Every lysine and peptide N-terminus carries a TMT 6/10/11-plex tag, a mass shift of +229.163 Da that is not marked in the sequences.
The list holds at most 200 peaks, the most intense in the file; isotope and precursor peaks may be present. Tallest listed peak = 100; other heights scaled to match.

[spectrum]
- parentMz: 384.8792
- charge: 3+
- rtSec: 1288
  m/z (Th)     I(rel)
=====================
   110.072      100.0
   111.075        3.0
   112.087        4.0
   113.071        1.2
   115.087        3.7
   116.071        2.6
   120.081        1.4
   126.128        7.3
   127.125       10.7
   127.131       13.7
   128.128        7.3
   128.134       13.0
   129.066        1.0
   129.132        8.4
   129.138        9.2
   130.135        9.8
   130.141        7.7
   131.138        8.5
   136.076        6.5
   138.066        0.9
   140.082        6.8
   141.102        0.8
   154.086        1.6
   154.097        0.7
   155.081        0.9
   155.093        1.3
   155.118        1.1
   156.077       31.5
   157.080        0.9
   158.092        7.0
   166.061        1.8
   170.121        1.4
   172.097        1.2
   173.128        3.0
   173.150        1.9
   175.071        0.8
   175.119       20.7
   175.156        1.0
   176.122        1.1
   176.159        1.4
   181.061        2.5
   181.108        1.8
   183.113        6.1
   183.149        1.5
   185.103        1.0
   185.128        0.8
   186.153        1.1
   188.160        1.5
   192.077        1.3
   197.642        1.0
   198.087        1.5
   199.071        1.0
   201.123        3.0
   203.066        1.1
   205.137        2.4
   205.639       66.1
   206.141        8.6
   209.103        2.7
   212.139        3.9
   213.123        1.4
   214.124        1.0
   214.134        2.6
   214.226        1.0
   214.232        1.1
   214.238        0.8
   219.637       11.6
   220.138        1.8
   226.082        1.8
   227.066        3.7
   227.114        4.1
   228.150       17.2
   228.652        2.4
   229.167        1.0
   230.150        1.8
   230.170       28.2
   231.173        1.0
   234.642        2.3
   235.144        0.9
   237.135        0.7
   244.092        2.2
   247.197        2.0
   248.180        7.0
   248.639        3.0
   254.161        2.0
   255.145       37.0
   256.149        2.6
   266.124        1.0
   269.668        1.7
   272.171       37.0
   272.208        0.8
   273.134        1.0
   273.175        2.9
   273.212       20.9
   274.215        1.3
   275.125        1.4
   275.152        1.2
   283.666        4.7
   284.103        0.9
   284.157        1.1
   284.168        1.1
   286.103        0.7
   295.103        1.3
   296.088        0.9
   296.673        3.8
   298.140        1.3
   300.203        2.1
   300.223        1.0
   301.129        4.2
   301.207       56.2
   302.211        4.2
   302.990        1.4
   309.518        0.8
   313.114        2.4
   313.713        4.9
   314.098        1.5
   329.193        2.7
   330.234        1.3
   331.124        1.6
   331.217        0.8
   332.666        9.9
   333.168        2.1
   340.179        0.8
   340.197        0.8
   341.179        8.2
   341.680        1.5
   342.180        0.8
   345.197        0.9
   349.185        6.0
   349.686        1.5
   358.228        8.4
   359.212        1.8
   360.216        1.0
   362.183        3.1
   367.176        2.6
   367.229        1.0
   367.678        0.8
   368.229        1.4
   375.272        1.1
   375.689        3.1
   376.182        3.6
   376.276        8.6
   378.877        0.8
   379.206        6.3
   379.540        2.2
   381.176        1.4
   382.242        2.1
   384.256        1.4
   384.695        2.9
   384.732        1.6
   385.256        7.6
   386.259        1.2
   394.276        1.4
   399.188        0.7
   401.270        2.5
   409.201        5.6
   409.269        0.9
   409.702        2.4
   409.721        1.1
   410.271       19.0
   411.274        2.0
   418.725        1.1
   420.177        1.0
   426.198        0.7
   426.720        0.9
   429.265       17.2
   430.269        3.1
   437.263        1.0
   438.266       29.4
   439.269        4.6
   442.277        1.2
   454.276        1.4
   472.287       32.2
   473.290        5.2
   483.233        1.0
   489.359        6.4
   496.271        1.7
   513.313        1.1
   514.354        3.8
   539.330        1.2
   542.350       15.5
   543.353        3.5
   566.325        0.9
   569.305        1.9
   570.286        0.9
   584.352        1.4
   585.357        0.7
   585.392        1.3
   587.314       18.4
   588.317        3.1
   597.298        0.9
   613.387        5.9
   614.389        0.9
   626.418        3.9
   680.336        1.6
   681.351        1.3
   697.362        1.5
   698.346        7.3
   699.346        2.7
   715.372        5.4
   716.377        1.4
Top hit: AHQDSLPR - confident
Chemical formula: C46[13C]4H82N15[15N]O15 | Precursor mass error: -8.0 ppm | Matched intensity: 62% | Bond coverage: 6 of 7 | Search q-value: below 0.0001 | Source protein: Carnitine O-acetyltransferase (CRAT, A0A9L0RUL7) | Protein positions: 30-37 | Precursor neutral mass: 1151.616 Da | Order not shown by the fragments: S5-L6
Labelled peaks:
* 110.072 = H immonium
* 111.075 = H immonium iso1
* 112.087 = R-17 immonium
* 126.128 = tag reporter
* 127.125 = tag reporter
* 127.131 = tag reporter
* 128.128 = tag reporter
* 128.134 = tag reporter
* 129.132 = tag reporter
* 129.138 = tag reporter
* 130.135 = tag reporter
* 130.141 = tag reporter
* 131.138 = tag reporter
* 158.092 = y1-17
* 173.128 = internal SL-28
* 175.071 = internal DS-28
* 175.119 = y1
* 176.122 = y1 iso1
* 183.113 = internal SL-18
* 201.123 = internal SL
* 203.066 = internal DS
* 219.637 = b2(2+)
* 220.138 = b2(2+) iso1
* 230.170 = cleaved tag
* 231.173 = cleaved tag iso1
* 244.092 = internal QD
* 254.161 = y2-18
* 255.145 = y2-17
* 256.149 = y2-17 iso1
* 266.124 = internal HQ
* 272.171 = y2
* 273.175 = y2 iso1
* 273.212 = a1
* 274.215 = a1 iso1
* 275.152 = b3-17(2+)
* 283.666 = b3(2+)
* 284.168 = b3(2+) iso1
* 301.207 = b1
* 302.211 = b1 iso1
* 313.114 = internal QDS-18
* 331.124 = internal QDS
* 332.666 = b4-17(2+)
* 333.168 = b4-17(2+) iso1
* 341.179 = b4(2+)
* 341.680 = b4(2+) iso1
* 342.180 = b4(2+) iso2
* 349.185 = y6-18(2+)
* 349.686 = y6-18(2+) iso1
* 368.229 = y3-17
* 375.689 = b5-18(2+)
* 376.182 = b5-17(2+)
* 378.877 = precursor-18(3+)
* 379.206 = precursor-17(3+)
* 379.540 = precursor-17(3+) iso1
* 410.271 = a2
* 411.274 = a2 iso1
* 426.720 = y7(2+)
* 438.266 = b2
* 439.269 = b2 iso1
* 454.276 = y4-18
* 472.287 = y4
* 473.290 = y4 iso1
* 566.325 = b3
* 569.305 = y5-18
* 570.286 = y5-17
* 587.314 = y5
* 588.317 = y5 iso1
* 681.351 = b4
* 697.362 = y6-18
* 698.346 = y6-17
* 699.346 = y6-17 iso1
* 715.372 = y6
* 716.377 = y6 iso1

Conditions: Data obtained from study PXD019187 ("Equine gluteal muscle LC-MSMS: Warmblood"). Sample species: Equus caballus. Experimental condition: strain: Warmblood; material: gluteus medius muscle; mixed groups: myofibrillar myopathy and control horses in one TMT10 set; extract: RIPA buffer protein extract, tryptic peptides. The protease used was trypsin. The instrument was Q Exactive HF.